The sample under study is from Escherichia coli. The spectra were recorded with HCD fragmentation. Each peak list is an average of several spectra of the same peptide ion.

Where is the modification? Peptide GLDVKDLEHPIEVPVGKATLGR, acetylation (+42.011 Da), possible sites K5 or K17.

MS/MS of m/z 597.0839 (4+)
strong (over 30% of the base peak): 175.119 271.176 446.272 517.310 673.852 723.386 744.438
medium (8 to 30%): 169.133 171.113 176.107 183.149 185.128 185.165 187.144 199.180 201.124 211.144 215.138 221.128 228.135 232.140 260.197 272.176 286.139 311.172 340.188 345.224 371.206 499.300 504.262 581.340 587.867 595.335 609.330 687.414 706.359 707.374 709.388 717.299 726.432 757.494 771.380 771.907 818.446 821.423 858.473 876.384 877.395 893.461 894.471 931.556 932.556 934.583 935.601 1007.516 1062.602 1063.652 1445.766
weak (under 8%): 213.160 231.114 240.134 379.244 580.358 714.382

Assigned site K17: GLDVKDLEHPIEVPVGK(ac)ATLGR. Ion evidence (b(12)²⁺ at 673.852, b(13)²⁺ at 723.386 and y(7) at 744.438) fits K17, not K5.

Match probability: 0.99
Fragment matches: 171.113 [b(2)], 175.119 [y(1)], 183.149 [internal-PI-CO], 187.144 [internal-TL-CO], 211.144 [internal-PI], 215.138 [internal-TL], 228.135 [internal-GK(ac)], 232.140 [y(2)], 286.139 [b(3)], 340.188 [internal-PIE], 345.224 [y(3)], 446.272 [y(4)], 499.300 [y(5)-H2O], 504.262 [b(9)²⁺], 517.310 [y(5)], 609.330 [b(11)²⁺], 673.852 [b(12)²⁺], 687.414 [y(6)], 714.382 [b(13)-H2O²⁺], 723.386 [b(13)²⁺], 726.432 [y(7)-H2O], 744.438 [y(7)], 771.907 [b(14)²⁺], 1007.516 [b(9)], 1445.766 [b(13)]